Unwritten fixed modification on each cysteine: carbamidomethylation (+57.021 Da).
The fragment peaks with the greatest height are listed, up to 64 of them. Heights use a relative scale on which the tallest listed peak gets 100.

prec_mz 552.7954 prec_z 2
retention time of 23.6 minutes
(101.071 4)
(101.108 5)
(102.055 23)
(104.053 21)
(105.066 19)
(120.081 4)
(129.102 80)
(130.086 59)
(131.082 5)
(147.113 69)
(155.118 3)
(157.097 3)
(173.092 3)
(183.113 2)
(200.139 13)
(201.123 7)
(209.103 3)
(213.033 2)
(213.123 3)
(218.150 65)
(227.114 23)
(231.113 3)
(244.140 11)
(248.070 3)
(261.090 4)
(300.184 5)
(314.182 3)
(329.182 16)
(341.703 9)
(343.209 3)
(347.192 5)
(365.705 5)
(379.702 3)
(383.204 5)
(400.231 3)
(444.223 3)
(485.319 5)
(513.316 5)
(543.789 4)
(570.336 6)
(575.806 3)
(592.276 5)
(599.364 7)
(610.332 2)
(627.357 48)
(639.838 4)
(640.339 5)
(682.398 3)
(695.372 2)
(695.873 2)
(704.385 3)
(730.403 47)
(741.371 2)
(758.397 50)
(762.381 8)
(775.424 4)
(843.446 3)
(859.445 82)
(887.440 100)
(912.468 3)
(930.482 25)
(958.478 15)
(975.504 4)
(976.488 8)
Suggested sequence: SRVGLGGMEAK
Certainty: secure
Alternatives: none close
PTMs: none; Molecular formula: C45H81N15O15S; Calculated mass: 1103.5757 Da; Intensity explained: 88%; Bond coverage: 9 of 10; Source protein: Delta-1-pyrroline-5-carboxylate synthase (Aldh18a1, Q9Z110); Location: 301-311; Organism: Mus musculus; Measured neutral mass: 1103.576 Da; Order not fixed by the main ion series: S1-R2
Matched peaks:
(101.071 4) ?
(101.108 5) imm(K)
(102.055 23) imm(E)
(104.053 21) imm(M)
(105.066 19) ?
(120.081 4) ?
(129.102 80) y1-H2O
(130.086 59) y1-NH3
(131.082 5) ?
(147.113 69) y1
(155.118 3) ?
(157.097 3) internal VG
(173.092 3) ?
(183.113 2) ?
(200.139 13) y2-H2O
(201.123 7) y2-NH3
(209.103 3) ?
(213.033 2) ?
(213.123 3) ?
(218.150 65) y2
(227.114 23) b2-NH3
(231.113 3) ?
(244.140 11) b2
(248.070 3) ?
(261.090 4) internal ME
(300.184 5) ?
(314.182 3) b7++
(329.182 16) y3-H2O
(341.703 9) ?
(343.209 3) b3
(347.192 5) y3
(365.705 5) ?
(379.702 3) b8++
(383.204 5) b4-NH3
(400.231 3) b4
(444.223 3) b9++
(485.319 5) a5
(513.316 5) b5
(543.789 4) parent-H2O++
(570.336 6) b6
(575.806 3) ?
(592.276 5) y6
(599.364 7) a7
(610.332 2) b7-NH3
(627.357 48) b7
(639.838 4) ?
(640.339 5) ?
(682.398 3) ?
(695.372 2) ?
(695.873 2) ?
(704.385 3) ?
(730.403 47) a8
(741.371 2) b8-NH3
(758.397 50) b8
(762.381 8) y8
(775.424 4) ?
(843.446 3) y9-H2O
(859.445 82) a9
(887.440 100) b9
(912.468 3) ?
(930.482 25) a10
(958.478 15) b10
(975.504 4) ?
(976.488 8) ?

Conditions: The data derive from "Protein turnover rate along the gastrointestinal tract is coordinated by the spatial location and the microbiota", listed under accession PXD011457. The sample was prepared from Mus musculus. Sample details: fraction: SAX fraction pH 11. The enzyme used for digestion was trypsin. Fragmentation method: HCD.